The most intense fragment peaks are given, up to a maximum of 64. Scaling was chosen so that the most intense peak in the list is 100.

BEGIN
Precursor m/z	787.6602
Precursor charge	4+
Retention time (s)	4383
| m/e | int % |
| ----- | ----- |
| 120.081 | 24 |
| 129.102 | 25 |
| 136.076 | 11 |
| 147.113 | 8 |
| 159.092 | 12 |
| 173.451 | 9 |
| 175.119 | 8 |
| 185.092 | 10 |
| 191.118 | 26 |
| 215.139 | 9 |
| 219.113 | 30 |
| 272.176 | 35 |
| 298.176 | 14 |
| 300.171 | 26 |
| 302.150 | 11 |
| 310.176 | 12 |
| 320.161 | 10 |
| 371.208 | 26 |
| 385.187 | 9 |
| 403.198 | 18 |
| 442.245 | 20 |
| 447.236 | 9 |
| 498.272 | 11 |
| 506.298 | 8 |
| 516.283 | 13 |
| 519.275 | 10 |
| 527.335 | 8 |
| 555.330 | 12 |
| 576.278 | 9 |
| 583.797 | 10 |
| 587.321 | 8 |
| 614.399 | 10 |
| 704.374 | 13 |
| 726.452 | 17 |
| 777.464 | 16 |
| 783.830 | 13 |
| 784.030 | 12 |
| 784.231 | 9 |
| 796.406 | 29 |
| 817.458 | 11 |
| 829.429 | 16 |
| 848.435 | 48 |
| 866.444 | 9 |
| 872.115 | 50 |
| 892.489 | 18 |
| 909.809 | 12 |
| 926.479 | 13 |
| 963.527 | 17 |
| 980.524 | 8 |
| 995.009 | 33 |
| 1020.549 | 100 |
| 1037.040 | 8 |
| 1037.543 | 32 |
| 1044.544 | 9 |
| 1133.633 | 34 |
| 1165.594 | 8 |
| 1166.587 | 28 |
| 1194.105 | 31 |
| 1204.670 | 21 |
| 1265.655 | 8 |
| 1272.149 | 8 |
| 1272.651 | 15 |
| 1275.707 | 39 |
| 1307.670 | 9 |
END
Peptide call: FATTLAGVGGNAVHLDSLSAVEGYIKEHYK
Probability correct: 99%
Other candidates: n/a
Theoretical neutral mass: 3146.6037 Da
Intensity explained: 54%
Protein match: Lactate utilization protein C (SMUL_1035, A0AA86AKL3)
Location: 40-69
Protein's organism: Sulfurospirillum multivorans
Ion assignments: 120.081 imm F, 129.102 y1-H2O, 136.076 imm Y, 147.113 y1, 191.118 a2, 215.139 internal TL, 219.113 b2, 302.150 b3-H2O, 310.176 y2, 320.161 b3, 403.198 b4-H2O, 447.236 y3, 516.283 b5-H2O, 519.275 y8²⁺, 576.278 y4, 583.797 y9²⁺, 587.321 b6-H2O, 704.374 y5, 796.406 y22³⁺, 817.458 y6, 829.429 y23³⁺, 848.435 y24³⁺, 872.115 y25³⁺, 909.809 y26³⁺, 926.479 y16²⁺, 980.524 y7, 995.009 y17²⁺, 1037.543 y8, 1044.544 y18²⁺, 1165.594 y21²⁺, 1166.587 y9, 1194.105 y22²⁺, 1265.655 y10, 1272.149 y24²⁺, 1272.651 y24²⁺+i, 1307.670 y25²⁺

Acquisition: The study covers Sulfurospirillum multivorans and Sulfurospirillum cavolei NBRC 109482. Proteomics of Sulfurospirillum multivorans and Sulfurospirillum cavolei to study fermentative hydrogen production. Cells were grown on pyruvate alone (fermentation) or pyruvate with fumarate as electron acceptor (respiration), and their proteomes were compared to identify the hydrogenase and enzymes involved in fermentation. The sample: material: cells; extract: crude extract, short SDS gel cleanup. Proteolysis was carried out with trypsin. Fragmentation: HCD; instrument: Orbitrap Fusion.